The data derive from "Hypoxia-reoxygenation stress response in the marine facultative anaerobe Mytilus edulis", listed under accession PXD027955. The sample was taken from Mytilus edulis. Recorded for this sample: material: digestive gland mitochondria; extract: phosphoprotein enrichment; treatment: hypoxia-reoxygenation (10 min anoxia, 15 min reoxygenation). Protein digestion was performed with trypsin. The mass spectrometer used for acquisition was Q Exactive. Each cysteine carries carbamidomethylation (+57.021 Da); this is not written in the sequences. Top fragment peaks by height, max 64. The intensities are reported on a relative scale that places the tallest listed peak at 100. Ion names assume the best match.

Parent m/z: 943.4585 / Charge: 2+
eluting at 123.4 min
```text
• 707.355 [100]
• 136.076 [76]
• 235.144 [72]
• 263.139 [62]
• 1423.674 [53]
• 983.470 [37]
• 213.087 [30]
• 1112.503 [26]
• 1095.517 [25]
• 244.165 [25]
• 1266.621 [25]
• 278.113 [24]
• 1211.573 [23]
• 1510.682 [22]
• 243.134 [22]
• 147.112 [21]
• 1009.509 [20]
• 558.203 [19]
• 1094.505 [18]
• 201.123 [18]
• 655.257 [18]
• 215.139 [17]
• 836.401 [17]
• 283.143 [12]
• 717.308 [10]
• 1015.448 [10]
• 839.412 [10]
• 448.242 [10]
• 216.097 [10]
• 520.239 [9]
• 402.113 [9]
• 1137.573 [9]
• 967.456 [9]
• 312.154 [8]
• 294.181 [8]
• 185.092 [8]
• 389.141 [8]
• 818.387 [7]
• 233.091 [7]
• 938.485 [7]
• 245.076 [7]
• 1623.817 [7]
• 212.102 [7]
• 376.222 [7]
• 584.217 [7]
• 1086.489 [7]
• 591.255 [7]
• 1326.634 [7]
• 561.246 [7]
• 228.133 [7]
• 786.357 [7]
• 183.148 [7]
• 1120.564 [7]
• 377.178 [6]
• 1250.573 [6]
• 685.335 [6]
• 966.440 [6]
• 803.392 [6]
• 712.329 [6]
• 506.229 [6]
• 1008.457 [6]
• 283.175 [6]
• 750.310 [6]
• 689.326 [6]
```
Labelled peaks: 147.112 y1 +K | 294.181 y2 +F | 707.355 y6 | 836.401 y7 +E | 983.470 y8 +F | 1112.503 y9 +E | 1211.573 y10 +V | 1423.674 y12 +PD | 712.329 y12^2+ | 1510.682 y13 +S | 263.139 b2 +YV | 376.222 b3 +L | 818.387 y7-H2O | 966.440 y8-NH3 | 1094.505 y9-H2O | 803.392 y14-H2O^2+ | 235.144 a2 | 185.092 internal SP | 201.123 internal LS | 212.102 internal PN | 213.087 internal PD | 312.154 internal PDV | 561.246 internal PNAMF | 717.308 internal PDVEFE | 136.076 immonium Y
Likeliest peptide: YVLSPDVEFEPNAMFK
Estimated probability: 99%
Elemental formula: C88H128N18O26S
Monoisotopic mass: 1884.8968 Da
Explained intensity: 61%
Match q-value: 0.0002
Protein match: HUGT (MEDL_42538, A0A8S3T7P7)
Protein's organism: Mytilus edulis
Neutral mass: 1884.902 Da